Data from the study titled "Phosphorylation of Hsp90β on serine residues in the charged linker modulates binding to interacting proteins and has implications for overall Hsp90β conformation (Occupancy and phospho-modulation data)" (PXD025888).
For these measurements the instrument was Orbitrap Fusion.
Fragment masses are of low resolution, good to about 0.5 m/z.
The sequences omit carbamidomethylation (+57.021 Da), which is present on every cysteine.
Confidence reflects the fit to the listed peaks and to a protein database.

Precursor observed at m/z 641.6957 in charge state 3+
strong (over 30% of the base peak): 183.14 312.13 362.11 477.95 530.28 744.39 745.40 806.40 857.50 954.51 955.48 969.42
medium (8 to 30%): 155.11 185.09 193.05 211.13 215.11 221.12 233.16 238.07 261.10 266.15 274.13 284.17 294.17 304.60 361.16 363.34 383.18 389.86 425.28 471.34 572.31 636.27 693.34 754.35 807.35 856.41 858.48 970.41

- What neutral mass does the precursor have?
  1922.065 Da. Working: subtract the proton mass 1.00728 from the m/z, then multiply by 3.

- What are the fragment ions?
  m/z 155.11: y1
m/z 266.15: y2-H2O or y4++
m/z 274.13: b2
m/z 284.17: y2
m/z 361.16: b3
m/z 383.18: y3
m/z 477.95: y8++
m/z 530.28: y4
m/z 636.27: b5
m/z 744.39: y6
m/z 745.40: y6 iso1
m/z 806.40: b7
m/z 807.35: b7 iso1
m/z 857.50: y7
m/z 858.48: y7 iso1
m/z 954.51: y8
m/z 955.48: y8 iso1
m/z 969.42: b8
m/z 970.41: b8 iso1

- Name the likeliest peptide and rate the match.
  K[+8.0142]HSQFIGYPITLFVEK[+8.0142] - firm

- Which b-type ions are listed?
  b2, b3, b5, b7 and b8.

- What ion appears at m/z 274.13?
  m/z 274.13 = b2; the first 2 residues (KH), charge 1+.

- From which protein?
  Putative heat shock protein HSP 90-alpha A5 (HSP90AA5P, Q58FG0), residues 39 to 54; the same sequence is also encoded elsewhere (other genes: 1).

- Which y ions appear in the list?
  y1, y2, y3, y4, y6, y7 and y8.